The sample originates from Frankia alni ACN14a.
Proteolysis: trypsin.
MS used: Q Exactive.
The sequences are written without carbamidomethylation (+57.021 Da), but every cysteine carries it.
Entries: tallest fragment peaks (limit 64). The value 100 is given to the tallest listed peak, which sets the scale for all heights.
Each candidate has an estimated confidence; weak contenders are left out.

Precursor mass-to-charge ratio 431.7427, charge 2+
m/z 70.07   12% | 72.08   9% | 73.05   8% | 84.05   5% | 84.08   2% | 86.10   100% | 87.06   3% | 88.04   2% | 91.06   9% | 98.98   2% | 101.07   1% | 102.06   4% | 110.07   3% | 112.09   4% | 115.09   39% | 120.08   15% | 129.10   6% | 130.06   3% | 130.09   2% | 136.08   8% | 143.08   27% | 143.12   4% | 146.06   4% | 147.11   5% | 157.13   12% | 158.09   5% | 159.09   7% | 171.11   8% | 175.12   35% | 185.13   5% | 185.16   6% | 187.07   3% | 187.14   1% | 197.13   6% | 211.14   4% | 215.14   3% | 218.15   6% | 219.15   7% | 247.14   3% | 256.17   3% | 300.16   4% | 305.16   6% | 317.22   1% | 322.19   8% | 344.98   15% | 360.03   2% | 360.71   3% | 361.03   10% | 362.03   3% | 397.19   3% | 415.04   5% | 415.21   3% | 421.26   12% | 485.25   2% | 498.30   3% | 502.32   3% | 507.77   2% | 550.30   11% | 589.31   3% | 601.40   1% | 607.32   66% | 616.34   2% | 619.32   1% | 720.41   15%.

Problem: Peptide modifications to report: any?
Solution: The answer is no.

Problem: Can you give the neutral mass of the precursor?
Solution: The calculation (m/z − 1.00728) × 2 returns 861.471 Da.

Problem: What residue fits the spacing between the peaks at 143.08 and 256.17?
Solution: Gap 113.09: leucine or isoleucine (L/I), residue mass 113.08.

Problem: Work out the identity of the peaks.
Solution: 72.08 is imm(V), 84.05 is imm(E-H2O), 86.10 is imm(L/I), 102.06 is imm(E), 112.09 is imm(R-NH3), 115.09 is a2, 120.08 is imm(F), 143.08 is b2, 143.12 is int LG-CO, 157.13 is int AL-CO, 158.09 is y1-NH3, 171.11 is int LG, 175.12 is y1, 185.13 is int AL, 187.07 is int GE, 219.15 is int VF-CO, 247.14 is int VF, 256.17 is b3, 300.16 is int LGE, 305.16 is y2-NH3, 322.19 is y2, 360.71 is y6++, 421.26 is y3, 550.30 is y4, 589.31 is y5-H2O, 607.32 is y5, 720.41 is y6

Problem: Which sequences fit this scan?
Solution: AALGEVFR - 0.99

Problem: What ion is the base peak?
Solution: For m/z 86.10, the assignment is imm(L/I): the immonium ion of leucine or isoleucine.

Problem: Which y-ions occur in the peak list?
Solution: y1, y2, y3, y4, y5 and y6.